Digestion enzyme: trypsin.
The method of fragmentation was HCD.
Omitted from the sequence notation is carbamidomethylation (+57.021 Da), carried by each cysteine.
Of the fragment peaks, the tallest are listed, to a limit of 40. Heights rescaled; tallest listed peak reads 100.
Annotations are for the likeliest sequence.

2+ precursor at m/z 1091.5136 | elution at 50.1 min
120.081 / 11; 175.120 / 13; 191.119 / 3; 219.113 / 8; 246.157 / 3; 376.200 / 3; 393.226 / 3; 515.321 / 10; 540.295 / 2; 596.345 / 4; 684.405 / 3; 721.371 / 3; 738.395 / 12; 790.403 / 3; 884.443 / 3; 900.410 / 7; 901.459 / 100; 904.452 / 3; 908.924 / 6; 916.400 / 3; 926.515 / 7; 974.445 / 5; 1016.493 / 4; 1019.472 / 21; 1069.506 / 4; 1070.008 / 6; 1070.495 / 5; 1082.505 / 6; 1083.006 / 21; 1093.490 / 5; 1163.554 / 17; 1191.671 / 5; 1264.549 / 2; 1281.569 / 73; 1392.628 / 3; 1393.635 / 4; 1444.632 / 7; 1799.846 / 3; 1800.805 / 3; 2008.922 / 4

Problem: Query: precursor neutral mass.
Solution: Evaluating 2 × (m/z − 1.00728) gives 2181.013 Da.

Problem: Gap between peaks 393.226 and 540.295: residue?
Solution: The interval measures 147.069 and matches phenylalanine (F), residue mass 147.068.

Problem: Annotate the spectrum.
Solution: {"175.120": "y1", "246.157": "y2", "393.226": "y3", "540.295": "y4", "738.395": "y6", "901.459": "y7", "1016.493": "y8", "1163.554": "y9", "1392.628": "y11", "908.924": "y15++", "219.113": "b2", "790.403": "b7", "904.452": "b8", "1019.472": "b9", "1281.569": "b11", "1444.632": "b12", "376.200": "y3-NH3", "721.371": "y6-NH3", "900.410": "y15-NH3++", "1264.549": "b11-NH3", "191.119": "a2", "1082.505": "parent-H2O++", "1083.006": "parent-NH3++", "120.081": "immonium F", "1393.635": "y11 isotope"}

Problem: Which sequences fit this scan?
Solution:
#1 FAFPNGRNDFDYPTFFAR (confidence 99%)

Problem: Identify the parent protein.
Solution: Galactosylceramide sulfotransferase (GAL3ST1, Q99999), residues 106 to 123.

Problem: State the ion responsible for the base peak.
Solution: m/z 901.459 = y7; the last 7 residues (YPTFFAR), charge 1+.